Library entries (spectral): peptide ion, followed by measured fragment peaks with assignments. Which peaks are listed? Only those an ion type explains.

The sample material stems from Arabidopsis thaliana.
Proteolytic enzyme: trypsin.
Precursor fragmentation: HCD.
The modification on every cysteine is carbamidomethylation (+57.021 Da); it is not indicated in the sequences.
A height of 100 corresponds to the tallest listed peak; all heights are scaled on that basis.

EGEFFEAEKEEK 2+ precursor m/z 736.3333
129.102 <57.5> y1-H2O
130.086 <17.7> y1-NH3
147.112 <23.3> y1
169.060 <45.7> b2-H2O
187.071 <47.8> b2
249.122 <26.3> int(EF-CO)
258.144 <35.6> y2-H2O
267.149 <32.7> int(FF-CO)
276.155 <21.2> y2
277.118 <42.0> int(EF)
295.143 <18.2> int(FF)
298.103 <66.8> b3-H2O
316.114 <56.7> b3
334.139 <14.3> int(GEF)
348.155 <17.7> int(FEA)
387.187 <47.6> y3-H2O
405.197 <25.2> y3
445.171 <27.1> b4-H2O
458.225 <21.7> int(EAEK)
533.292 <58.1> y4
662.335 <28.4> y5
733.372 <87.9> y6
844.404 <36.5> y7-H2O
862.414 <100.0> y7
1009.481 <91.4> y8
1156.550 <34.4> y9
Confidence: 99%

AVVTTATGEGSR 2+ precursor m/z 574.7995
143.118 <100.0> a2
171.113 <48.4> b2
175.119 <8.6> y1
201.123 <14.0> int(VT)
270.183 <8.8> b3
319.172 <12.4> y3
371.227 <6.6> b4
380.682 <6.8> y8-H2O++
505.238 <12.2> y5
606.286 <30.2> y6
677.321 <39.3> y7
778.368 <53.0> y8
862.403 <7.2> y9-NH3
879.417 <87.3> y9
978.480 <51.7> y10
Confidence: 99%

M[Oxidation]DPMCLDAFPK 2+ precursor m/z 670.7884
120.080 <16.7> imm. F
129.102 <40.3> y1-H2O
133.042 <13.5> imm. C(cam)
147.113 <27.3> y1
199.071 <18.0> b2-CH4SO
244.165 <100.0> y2
263.071 <32.7> b2
460.182 <21.9> int(CLDA)
690.386 <21.2> y6
850.412 <30.6> y7
981.462 <35.1> y8
1078.493 <32.8> y9
Confidence: 98%

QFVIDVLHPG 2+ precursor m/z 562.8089
110.071 <100.0> imm. H
120.080 <17.5> imm. F
173.092 <79.6> y2
223.153 <7.9> int(LH-CO)
235.119 <10.1> int(HP)
248.139 <51.0> a2
251.151 <17.1> int(LH)
258.123 <34.7> b2-H2O
259.107 <8.6> b2-NH3
276.134 <22.5> b2
292.140 <17.5> y3-H2O
310.151 <32.5> y3
328.187 <28.9> int(VID)
350.220 <15.7> int(VLH)
357.192 <18.7> b3-H2O
358.176 <18.1> b3-NH3
375.202 <11.4> b3
427.255 <12.8> int(VIDV)
441.271 <11.2> int(IDVL)
465.246 <41.1> int(DVLH)
470.275 <6.9> b4-H2O
522.303 <10.5> y5
585.303 <45.1> b5-H2O
637.331 <27.8> y6
684.371 <44.5> b6-H2O
750.415 <24.4> y7
797.455 <30.5> b7-H2O
849.480 <10.4> y8
Confidence: 99%

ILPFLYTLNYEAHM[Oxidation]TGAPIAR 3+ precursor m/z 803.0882
199.181 <53.4> a2
227.177 <25.0> b2
358.213 <100.0> int(LPF)
456.293 <55.3> y4
584.356 <48.6> y6
685.403 <93.6> y7
723.853 <43.9> y13++
780.393 <26.4> y14++
798.913 <47.4> y15-CH4SO++
830.911 <74.1> y15++
832.429 <44.5> y8
905.496 <63.7> y9-CH4SO
912.442 <63.2> b15++
968.991 <28.2> y17++
969.489 <83.8> y9
976.529 <43.5> y10-CH4SO
1040.524 <48.1> y10
1169.570 <43.2> y11
1446.683 <36.5> y13
Confidence: 99%